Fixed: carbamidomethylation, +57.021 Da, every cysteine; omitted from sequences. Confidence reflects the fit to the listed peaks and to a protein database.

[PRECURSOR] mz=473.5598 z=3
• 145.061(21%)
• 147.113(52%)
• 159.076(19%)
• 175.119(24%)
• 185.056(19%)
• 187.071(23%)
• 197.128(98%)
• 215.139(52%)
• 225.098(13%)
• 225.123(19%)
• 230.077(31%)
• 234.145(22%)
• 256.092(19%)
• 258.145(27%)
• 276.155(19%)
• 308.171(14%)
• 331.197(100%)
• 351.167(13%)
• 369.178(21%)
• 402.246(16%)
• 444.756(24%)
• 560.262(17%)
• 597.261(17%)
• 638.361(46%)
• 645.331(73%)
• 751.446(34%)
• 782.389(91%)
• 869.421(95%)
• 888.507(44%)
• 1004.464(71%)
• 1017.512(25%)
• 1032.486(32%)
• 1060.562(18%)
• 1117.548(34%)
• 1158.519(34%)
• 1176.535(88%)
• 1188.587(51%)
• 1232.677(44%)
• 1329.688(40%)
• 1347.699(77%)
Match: EIGSYSHNELNR - 99%
PTMs: none | Calculated monoisotopic mass: 1417.6586 Da | Mass error: -0.7 ppm | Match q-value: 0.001 | Observed mass: 1417.658 Da | Residues whose order the peaks leave open: E1-I2, N8-E9, L10-N11
Interpreted peaks: 869.421 = y7; 782.389 = y6; 1176.535 = y10; 645.331 = y5; 215.139 = a2; 1158.519 = y10-H2O; 1032.486 = y8; 258.145 = int IGS; 175.119 = y1; 369.178 = b4-H2O; 225.123 = b2-H2O; 560.262 = y9^2+; 402.246 = y3

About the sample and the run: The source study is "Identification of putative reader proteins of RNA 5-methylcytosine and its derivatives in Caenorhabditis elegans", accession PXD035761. Organism(s): Caenorhabditis elegans. Sample details: material: whole worm lysate, RNA bait pulldown; time: gravid adult; medium: NGM plates with E. coli HB101. Protein cleavage by trypsin. Mass spectrometer: Q Exactive. The peak lists were processed by MaxQuant, which moves fragments of known charge to their 1+ m/z.